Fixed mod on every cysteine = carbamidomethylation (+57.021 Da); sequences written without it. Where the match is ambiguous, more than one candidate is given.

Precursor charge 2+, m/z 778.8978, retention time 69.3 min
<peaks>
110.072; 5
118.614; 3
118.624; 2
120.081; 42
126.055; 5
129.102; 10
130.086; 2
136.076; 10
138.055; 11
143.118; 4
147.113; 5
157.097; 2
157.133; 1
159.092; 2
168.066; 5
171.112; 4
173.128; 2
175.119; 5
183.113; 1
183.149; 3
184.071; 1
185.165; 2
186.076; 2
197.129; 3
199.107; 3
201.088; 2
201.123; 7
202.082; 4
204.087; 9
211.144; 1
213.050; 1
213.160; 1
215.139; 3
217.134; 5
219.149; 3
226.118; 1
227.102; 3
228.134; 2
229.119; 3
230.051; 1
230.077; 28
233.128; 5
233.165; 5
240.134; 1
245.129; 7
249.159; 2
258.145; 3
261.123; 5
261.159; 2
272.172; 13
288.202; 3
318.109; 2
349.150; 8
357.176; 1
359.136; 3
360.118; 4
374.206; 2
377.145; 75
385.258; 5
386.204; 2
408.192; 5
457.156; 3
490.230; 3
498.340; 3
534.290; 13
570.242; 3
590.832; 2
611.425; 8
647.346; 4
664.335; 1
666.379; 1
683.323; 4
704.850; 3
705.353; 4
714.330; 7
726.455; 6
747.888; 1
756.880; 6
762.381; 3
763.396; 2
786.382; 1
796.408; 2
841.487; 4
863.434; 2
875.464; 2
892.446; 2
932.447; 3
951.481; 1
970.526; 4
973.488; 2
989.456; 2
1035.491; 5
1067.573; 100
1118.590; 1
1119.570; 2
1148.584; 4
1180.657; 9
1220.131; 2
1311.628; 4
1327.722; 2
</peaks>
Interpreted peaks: 175.119 is y1 +R, 272.172 is y2 +P, 385.258 is y3 +I, 498.340 is y4 +I, 611.425 is y5 +I, 726.455 is y6 +D, 970.526 is y8 +ED, 1067.573 is y9 +P, 534.290 is y9++, 1180.657 is y10 +L, 590.832 is y10++, 1327.722 is y11 +F, 230.077 is b2 +ND, 377.145 is b3 +F, 490.230 is b4 +L, 213.050 is b2-NH3, 359.136 is b3-H2O, 360.118 is b3-NH3, 202.082 is a2, 349.150 is a3, 183.149 is int(LP-CO), 199.107 is int(PE-CO), 201.123 is int(DI-CO), 211.144 is int(LP), 227.102 is int(PE), 229.119 is int(DI), 233.165 is int(FL-CO), 261.159 is int(FL), 457.156 is int(PEDD), 570.242 is int(PEDDI), 683.323 is int(PEDDII), 120.081 is imm(F)
Hits:
- NDFLPEDDIIIPR (prob. 90%)
Precursor error: -4.6 ppm | Cleavages seen: 10 of 12 | Organism: Psylliodes chrysocephalus | Precursor neutral mass: 1555.781 Da

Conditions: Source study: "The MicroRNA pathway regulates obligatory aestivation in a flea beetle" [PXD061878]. Sample from Psylliodes chrysocephalus. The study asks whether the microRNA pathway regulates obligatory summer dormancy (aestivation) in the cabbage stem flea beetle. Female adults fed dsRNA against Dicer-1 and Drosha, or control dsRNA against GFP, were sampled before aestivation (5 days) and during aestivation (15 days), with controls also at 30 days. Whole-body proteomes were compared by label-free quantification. Conditions of this sample: material: whole body, adult females (pool of 4). Proteolytic enzyme: trypsin. Peptides were fragmented with HCD and the spectra were recorded on Q Exactive.